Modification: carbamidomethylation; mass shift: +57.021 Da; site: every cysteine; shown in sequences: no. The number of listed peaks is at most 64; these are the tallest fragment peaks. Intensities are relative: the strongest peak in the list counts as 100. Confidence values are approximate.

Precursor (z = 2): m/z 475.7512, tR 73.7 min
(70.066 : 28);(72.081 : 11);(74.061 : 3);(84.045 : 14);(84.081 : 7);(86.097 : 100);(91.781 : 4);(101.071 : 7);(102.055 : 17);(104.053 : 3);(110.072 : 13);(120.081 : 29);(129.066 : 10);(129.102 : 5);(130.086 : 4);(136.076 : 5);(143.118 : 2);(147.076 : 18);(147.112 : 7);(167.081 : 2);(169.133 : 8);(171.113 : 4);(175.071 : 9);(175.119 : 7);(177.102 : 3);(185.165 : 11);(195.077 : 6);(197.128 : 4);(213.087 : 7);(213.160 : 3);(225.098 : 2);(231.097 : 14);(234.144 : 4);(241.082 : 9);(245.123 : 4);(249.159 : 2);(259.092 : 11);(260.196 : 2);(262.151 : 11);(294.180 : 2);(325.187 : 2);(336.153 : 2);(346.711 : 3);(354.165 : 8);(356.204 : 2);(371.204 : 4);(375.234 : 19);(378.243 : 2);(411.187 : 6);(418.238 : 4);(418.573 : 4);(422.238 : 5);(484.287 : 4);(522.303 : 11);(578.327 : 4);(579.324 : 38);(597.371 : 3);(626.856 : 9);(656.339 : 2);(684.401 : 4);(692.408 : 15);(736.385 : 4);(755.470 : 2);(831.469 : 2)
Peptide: EELGFLSR [99%]
Modified residues: none
Theoretical neutral mass: 949.4869 Da
Error: +1.0 ppm
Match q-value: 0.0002
Neutral mass: 949.488 Da
Order taken from the database: none
Ion assignments:
175.12,y1
262.15,y2
375.23,y3
522.30,y4
579.32,y5
692.41,y6
346.71,y6++
259.09,b2
245.12,y2-NH3
241.08,b2-H2O
354.17,b3-H2O
411.19,b4-H2O
102.06,a1
231.10,a2
143.12,internal LG-CO
171.11,internal LG
84.05,imm E-H2O
86.10,imm L/I
120.08,imm F

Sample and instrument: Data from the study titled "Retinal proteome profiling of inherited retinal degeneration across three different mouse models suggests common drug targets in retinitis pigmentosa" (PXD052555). The sample comes from Mus musculus. Experimental condition: material: retina; genotype: Pde6b rd10 homozygous; health: retinitis pigmentosa model; time: postnatal day 38; setting: dark rearing to postnatal day 28, then cyclic light rearing for 9 days; sex: male. Digestion: trypsin. Acquisition: HCD on Q Exactive.